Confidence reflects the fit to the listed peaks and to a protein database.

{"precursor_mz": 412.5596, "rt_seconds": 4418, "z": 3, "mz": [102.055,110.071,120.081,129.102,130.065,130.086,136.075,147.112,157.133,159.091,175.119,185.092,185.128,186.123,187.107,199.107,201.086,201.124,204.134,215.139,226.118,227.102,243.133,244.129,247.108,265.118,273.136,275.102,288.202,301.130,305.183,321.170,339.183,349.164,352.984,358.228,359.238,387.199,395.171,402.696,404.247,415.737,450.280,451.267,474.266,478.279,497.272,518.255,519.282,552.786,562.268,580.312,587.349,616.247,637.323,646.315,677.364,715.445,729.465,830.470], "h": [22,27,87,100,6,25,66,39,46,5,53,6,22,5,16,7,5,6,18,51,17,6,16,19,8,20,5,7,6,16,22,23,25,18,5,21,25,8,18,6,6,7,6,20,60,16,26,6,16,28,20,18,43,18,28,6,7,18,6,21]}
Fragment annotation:
y1 +R	175.119
y2 +L	288.202
y3 +A	359.238
y4 +D	474.266
y5 +I	587.349
y6 +K	715.445
y6 2+	358.228
y7 +D	830.470
y7 2+	415.737
y8 2+ +Y	497.272
b2 +IE	243.133
y9-H2O 2+	552.786
a2	215.139
imm. E	102.055
imm. Y	136.075
Call: IEYDKIDALR - 99%
Molecular formula: C55H90N14O18; Calculated monoisotopic mass: 1234.6558 Da; Error: +1.0 ppm; Matched intensity: 36%; Cleavages seen: 8 of 9; Termini: one end was not made by the enzyme; Order taken from the database: I1-E2

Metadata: The protein sample was treated with trypsin for digestion. Acquired on Q Exactive HF with HCD.